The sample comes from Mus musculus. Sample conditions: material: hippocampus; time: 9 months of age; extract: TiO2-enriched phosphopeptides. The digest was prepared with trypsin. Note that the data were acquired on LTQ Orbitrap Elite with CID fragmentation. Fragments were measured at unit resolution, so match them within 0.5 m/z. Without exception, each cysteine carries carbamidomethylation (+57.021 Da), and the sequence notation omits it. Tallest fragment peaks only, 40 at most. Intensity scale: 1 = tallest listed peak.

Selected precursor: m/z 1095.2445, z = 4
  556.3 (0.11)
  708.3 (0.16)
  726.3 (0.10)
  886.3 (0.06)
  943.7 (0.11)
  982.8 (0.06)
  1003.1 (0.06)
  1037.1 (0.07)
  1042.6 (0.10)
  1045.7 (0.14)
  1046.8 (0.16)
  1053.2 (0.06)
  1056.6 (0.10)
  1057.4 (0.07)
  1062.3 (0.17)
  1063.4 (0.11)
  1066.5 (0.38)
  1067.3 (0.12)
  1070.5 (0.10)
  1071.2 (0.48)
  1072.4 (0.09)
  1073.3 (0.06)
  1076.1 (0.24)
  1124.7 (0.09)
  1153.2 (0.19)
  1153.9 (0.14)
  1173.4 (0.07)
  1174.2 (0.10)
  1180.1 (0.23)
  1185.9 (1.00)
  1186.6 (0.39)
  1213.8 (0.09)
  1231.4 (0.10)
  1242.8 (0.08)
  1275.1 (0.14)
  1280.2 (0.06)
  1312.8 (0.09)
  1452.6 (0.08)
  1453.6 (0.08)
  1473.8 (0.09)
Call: TPEDIST(ph)PPEGTKPCLQTPVTSERGS(ph)PIVQEPEEASEPK
Reliability: 15%
Close rivals: TPEDIS(ph)TPPEGTKPCLQTPVTSERGS(ph)PIVQEPEEASEPK (10%); T(ph)PEDISTPPEGTKPCLQTPVTSERGS(ph)PIVQEPEEASEPK (10%)
Fragment ions (top candidate): 556.3 b5, 726.3 b7-H3PO4, 886.3 y8, 943.7 b26-H3PO4+++, 982.8 y26+++, 1056.6 b19-H2O++, 1066.5 b20-H3PO4++ or y19-H2O++, 1071.2 p-H3PO4++++, 1124.7 y21-H3PO4++ or y20++, 1153.2 y32-H3PO4+++ or y31+++, 1173.4 y21++, 1185.9 y32+++, 1242.8 y11, 1275.1 y34+++, 1312.8 y35+++, 1452.6 y13, 1453.6 y13 M+1